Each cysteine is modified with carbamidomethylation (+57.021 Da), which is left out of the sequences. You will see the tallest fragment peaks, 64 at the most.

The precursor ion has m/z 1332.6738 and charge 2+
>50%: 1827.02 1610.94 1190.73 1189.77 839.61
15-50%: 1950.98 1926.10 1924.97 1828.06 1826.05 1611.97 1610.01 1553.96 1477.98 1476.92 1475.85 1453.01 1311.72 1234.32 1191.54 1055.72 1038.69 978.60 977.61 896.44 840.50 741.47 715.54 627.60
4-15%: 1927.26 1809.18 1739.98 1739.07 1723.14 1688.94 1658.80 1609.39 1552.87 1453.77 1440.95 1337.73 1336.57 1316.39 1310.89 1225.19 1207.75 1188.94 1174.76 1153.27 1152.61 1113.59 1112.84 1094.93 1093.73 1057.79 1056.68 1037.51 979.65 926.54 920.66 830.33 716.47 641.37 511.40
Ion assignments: y7 (715.54), y9 +FD (977.61), y11 +PD (1189.77), y14 +TDF (1552.87), y15 +G (1610.01), y16 +E (1739.07), y17 +S (1826.05), y18 +V (1924.97), b5 (627.60), b7 +IV (839.61), b8 +S (926.54), b9 +E (1055.72), b10 +G (1112.84), b13 +TDF (1475.85), b9-NH3 (1038.69), b12-NH3 (1311.72), b7 M+1 (840.50), b9 M+1 (1056.68), b13 M+1 (1476.92), y16 M+1 (1739.98), y18 M+1 (1926.10)
Ranked matches:
1) VVYK[Label:13C(6)15N(2)]EIVSEGTDFPDFDAALAAYK[Label:13C(6)15N(2)] (good, 90%)
Molecular formula: C111[13C]12H182N22[15N]4O39; Monoisotopic mass: 2663.3341 Da; Explained intensity: 40%; Bonds covered: 9 of 23; Source protein: Thiol peroxidase (tpx, P66954); Measured neutral mass: 2663.333 Da; Residues the ladder does not order: V1-E5, T11-F13, P14-D15, F16-D17, A18-K24

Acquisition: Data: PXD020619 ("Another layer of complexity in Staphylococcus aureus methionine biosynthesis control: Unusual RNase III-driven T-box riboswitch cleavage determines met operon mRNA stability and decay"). The sample comes from Staphylococcus aureus subsp. aureus str. Newman. Recorded for this sample: strain: Newman; material: cells; medium: chemically defined medium without methionine; treatment: methionine addition after methionine deprivation; dose: 10 mM methionine. The protease used was trypsin. Fragment tolerance: 0.5 m/z.